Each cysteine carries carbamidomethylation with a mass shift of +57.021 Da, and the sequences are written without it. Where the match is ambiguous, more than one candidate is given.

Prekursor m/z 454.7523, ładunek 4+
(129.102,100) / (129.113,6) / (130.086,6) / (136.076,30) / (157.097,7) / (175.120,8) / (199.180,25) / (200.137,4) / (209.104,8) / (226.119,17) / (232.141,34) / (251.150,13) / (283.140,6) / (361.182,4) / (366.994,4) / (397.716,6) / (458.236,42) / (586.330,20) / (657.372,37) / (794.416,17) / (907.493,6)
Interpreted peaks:
175.120 y1
232.141 y2
361.182 y3
458.236 y4
586.330 y5
657.372 y6
794.416 y7
397.716 y7^2
157.097 b2
129.102 a2
200.137 internal-AK
209.104 internal-HA
251.150 internal-LH
129.113 immonium R
136.076 immonium Y
Top candidate: VGNKYSFLLHAKPEGR, 99%
Chemical formula: C83H130N24O22 | Cleavages seen: 8 of 15 | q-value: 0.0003 | Measured neutral mass: 1814.980 Da | Order taken from the database: V1-G2, N3-L9

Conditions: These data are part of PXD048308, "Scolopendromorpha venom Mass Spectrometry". Conditions of this sample: organism: Hemiscolopendra marginata; material: whole venom; extract: tryptic digest with spiked E. coli protein standards. Digestion was done with trypsin. Tandem mass spectra were obtained on Q Exactive HF.